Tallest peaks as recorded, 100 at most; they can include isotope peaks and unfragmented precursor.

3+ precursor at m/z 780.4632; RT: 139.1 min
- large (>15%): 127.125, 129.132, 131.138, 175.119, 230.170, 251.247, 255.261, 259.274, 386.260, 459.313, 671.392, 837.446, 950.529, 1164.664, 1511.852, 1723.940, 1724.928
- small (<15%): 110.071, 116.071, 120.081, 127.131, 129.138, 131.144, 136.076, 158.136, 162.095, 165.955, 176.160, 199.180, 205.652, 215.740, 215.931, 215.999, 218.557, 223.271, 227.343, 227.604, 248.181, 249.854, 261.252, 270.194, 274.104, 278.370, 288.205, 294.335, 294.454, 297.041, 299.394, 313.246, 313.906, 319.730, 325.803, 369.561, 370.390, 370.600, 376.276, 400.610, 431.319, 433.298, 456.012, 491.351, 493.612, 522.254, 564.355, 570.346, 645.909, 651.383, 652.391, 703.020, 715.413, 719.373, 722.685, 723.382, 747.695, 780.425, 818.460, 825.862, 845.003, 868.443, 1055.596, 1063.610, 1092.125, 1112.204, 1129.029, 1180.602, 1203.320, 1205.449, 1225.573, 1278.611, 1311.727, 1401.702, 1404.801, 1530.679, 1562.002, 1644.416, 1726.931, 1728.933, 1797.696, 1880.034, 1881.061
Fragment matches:
131.138  tag reporter
129.132  tag reporter
230.170  whole tag
127.125  tag reporter
459.313  b2
837.446  y7
175.119  y1
1164.664  y10
671.392  b4
950.529  y8
1063.610  y9
651.383  y5
136.076  Imm-Y
127.131  tag reporter
129.138  tag reporter
120.081  Imm-F
1881.061  y14
1311.727  y11
818.460  internal-PDK[TMT6plex]FT
131.144  tag reporter
288.205  y2
652.391  y5 13C
845.003  b11^2+
431.319  a2
570.346  internal-K[TMT6plex]PD
564.355  y4
274.104  internal-GES
270.194  y2-18
Putative IDs:
- TK[TMT6plex]PDK[TMT6plex]FTLIGESYLIR (secure, 99%)
Modified residues: a TMT 6/10/11-plex tag on K2 and a TMT 6/10/11-plex tag on K5 | Chemical formula: C103[13C]8H181N23[15N]2O29 | Error: +0.5 ppm | Matched intensity: 44% | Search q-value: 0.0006 | Order not fixed by the main ion series: T1-K2, P3-D4, G10-E11, Y13-L14

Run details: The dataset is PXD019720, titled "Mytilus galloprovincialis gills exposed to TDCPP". Sample source (organism): Mytilus galloprovincialis. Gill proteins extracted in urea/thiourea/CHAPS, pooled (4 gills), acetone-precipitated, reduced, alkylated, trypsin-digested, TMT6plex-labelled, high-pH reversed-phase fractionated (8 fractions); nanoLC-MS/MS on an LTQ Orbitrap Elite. The proteins had been digested by trypsin. Acquisition instrument: LTQ Orbitrap Elite.